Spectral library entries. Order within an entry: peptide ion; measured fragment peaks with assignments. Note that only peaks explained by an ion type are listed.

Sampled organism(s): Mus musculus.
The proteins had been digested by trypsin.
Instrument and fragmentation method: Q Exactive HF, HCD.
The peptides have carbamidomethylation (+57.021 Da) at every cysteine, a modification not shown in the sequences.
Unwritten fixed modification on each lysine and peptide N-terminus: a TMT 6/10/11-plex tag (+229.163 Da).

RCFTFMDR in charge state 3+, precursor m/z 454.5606
120.081 = 100 "imm(F)", 175.119 = 67 "y1", 529.276 = 24 "b2-NH3", 568.254 = 21 "y4", 158.093 = 15 "y1-NH3"
421.186 = 15 "y3", 230.170 = 14 "whole tag", 273.119 = 13 "y2-NH3", 669.302 = 10 "y5", 133.043 = 8 "imm(C(cam))"
676.344 = 8 "b3-NH3", 290.146 = 4 "y2", 404.160 = 3 "y3-NH3", 976.399 = 3 "y7", 397.714 = 3 "b4 2+"
386.272 = 2 "b1"
Confidence in the match: firm

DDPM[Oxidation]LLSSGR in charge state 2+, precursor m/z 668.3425
230.170 = 100 "whole tag", 812.463 = 78 "y8-CH4SO", 460.224 = 76 "b2", 175.119 = 37 "y1", 345.197 = 21 "b1"
158.092 = 19 "y1-NH3", 636.341 = 18 "p-CH4SO 2+", 753.399 = 14 "b5-CH4SO", 640.314 = 13 "b4-CH4SO", 232.140 = 10 "y2"
302.146 = 8 "y3-NH3", 432.230 = 7 "a2", 406.205 = 7 "y4", 317.202 = 5 "a1", 632.373 = 3 "y6"
502.262 = 3 "y5-NH3", 876.463 = 3 "y8", 389.178 = 3 "y4-NH3"
Confidence in the match: firm